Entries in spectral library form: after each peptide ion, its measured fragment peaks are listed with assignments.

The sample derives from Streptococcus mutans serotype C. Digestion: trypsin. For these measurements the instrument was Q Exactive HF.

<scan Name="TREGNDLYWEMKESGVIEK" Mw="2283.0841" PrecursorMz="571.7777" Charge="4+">
<productMz>159.0914 170.0594 191.0812 201.1235 216.1012 240.1352 241.1286 258.1439 276.1547 316.1291 322.1545 337.1483 350.1492 371.1796 379.6927 385.2181 389.2377 473.3113 479.1916 510.7723 545.3314 558.2625 566.2876 575.2926 601.3057 632.3712 656.2587 668.3322 673.2888 743.3883 749.8638 758.4459 761.4047 769.3436 786.3727 889.4982 921.4434 949.4360 1020.5378 1149.5781</productMz>
<i>17 4 12 4 4 5 6 13 11 9 11 8 10 6 4 5 9 5 6 5 5 11 9 5 8 9 7 16 100 4 11 5 15 4 27 11 4 9 15 12</i>
<label>"immonium W" "" "" "" "" "" "b2-NH3" "y2-H2O" "y2" "int WE" "int YW-CO" "b6^2" "int YW" "" "" "" "y3" "" "int YWE" "y9^2" "y5" "b5" "y10-H2O^2" "y10^2" "" "" "b6-NH3" "y11^2" "b6" "y7-H2O" "y12^2" "" "y7" "b7-NH3" "b7" "y8" "a8" "b8" "y9" "y10"</label>
</scan>
Assignment confidence: 99%